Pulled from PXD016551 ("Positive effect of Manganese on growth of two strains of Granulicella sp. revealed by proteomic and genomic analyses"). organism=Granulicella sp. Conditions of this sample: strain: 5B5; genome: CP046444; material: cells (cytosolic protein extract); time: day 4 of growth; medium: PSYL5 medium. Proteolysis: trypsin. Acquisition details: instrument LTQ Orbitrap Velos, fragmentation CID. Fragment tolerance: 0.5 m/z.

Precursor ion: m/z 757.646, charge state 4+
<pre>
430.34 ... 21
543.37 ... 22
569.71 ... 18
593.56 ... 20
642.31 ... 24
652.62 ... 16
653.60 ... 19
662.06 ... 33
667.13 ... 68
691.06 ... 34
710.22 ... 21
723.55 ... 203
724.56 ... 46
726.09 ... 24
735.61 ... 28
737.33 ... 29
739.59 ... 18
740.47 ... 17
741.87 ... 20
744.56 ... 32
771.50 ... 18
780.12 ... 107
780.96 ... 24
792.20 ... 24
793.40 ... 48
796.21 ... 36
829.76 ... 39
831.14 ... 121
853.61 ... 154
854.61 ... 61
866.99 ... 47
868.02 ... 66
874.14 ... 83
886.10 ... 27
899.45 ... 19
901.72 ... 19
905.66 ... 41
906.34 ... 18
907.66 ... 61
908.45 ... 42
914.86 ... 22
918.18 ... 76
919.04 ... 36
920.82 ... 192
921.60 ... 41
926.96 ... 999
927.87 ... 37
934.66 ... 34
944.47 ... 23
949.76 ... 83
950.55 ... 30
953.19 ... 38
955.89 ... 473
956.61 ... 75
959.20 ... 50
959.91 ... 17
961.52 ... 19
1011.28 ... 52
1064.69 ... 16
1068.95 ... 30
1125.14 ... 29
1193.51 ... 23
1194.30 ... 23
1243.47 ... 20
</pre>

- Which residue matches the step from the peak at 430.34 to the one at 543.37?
  Between the peaks lies a gap of 113.03, matching leucine or isoleucine (L/I), for which the residue mass is 113.08.

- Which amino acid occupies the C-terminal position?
  Lysine, i.e. K.

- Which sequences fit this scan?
  1. YSGTEIKLDGEEFLIM(ox)REEEVLGILK	0.99

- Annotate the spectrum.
  y4 (430.34) | y5 (543.37) | y6 (642.31) | y12++ (723.55) | y13++ (780.12) | y14++ (853.61) | y15++ (918.18) | y17++ (1011.28) | y19++ (1125.14) | y21+++ (831.14) | y22+++ (874.14) | y24+++ (926.96) | y25+++ (955.89) | y25-H2O+++ (949.76)

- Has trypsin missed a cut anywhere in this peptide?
  Yes: after K7 and R17 (2 in all).

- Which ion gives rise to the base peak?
  You are looking at y24+++ at m/z 926.96, which corresponds to the last 24 residues (GTEIKLDGEEFLIMREEEVLGILK), charge 3+.